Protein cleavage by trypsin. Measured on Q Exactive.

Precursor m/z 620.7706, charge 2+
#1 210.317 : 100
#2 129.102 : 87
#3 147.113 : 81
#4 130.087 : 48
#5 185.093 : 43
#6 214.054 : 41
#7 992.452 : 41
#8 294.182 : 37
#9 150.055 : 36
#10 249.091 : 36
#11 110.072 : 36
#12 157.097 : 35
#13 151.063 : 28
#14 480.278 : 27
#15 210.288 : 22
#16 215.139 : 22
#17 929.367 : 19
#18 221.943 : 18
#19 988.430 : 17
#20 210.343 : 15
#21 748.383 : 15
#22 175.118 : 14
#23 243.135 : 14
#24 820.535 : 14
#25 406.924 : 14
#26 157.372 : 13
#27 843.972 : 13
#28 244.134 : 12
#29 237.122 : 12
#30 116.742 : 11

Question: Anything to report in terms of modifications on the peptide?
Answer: Yes, it has oxidation on M2.

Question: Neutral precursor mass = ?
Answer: Using (m/z − 1.00728) × 2, the mass is 1239.527 Da.

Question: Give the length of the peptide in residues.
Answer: Residues: 10.

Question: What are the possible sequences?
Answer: TM[+15.9949]EDMHSVFK
Estimated confidence: 99%

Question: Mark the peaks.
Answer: [(110.072, "imm(H)"), (129.102, "y1-H2O"), (130.087, "y1-NH3"), (147.113, "y1"), (185.093, "b2-CH4SO"), (249.091, "b2"), (294.182, "y2"), (480.278, "y4"), (748.383, "y6"), (992.452, "y8")]

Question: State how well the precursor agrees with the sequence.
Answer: Theory gives m/z 620.7705; the error is then +0.2 ppm.

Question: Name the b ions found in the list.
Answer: b2.

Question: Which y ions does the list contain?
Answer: y1, y2, y4, y6 and y8.

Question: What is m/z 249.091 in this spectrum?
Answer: It is b2 at m/z 249.091: the first 2 residues (TM), charge 1+.